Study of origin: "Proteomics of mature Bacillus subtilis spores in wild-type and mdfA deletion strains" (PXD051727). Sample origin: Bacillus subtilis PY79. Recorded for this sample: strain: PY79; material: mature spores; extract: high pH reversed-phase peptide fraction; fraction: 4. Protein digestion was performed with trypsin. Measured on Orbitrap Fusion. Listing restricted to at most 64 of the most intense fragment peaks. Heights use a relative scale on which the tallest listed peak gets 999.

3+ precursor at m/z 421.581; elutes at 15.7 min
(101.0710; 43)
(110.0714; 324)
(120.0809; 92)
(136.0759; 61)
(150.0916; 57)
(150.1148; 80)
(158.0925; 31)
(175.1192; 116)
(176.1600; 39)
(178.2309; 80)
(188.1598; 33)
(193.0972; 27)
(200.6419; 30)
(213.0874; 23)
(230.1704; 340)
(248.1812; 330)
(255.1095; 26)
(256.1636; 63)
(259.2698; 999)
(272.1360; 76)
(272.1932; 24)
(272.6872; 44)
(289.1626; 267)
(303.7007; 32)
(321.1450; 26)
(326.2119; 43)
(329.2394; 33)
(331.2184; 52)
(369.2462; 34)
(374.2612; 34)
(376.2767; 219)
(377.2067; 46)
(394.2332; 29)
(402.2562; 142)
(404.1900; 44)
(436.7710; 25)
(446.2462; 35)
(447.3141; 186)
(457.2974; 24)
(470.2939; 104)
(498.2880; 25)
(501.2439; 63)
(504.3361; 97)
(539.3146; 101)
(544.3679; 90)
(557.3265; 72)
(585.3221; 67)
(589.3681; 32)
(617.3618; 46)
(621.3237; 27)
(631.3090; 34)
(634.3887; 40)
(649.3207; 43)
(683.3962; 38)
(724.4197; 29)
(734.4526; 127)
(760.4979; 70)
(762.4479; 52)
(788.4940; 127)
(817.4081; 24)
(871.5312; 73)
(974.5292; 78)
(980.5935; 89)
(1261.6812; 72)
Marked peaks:
intact tag: 230.1704
H immonium: 110.0714
y1: 376.2767
y2: 447.3141
b2: 402.2562
b3: 539.3146
y3: 504.3361
Y immonium: 136.0759
b1: 331.2184
a2: 374.2612
y5: 724.4197
Top hit: [TMT6plex]-TAHGYGAK[TMT6plex]
Confidence: secure
Measured neutral mass: 1261.721 Da; Order not fixed by the main ion series: G4-Y5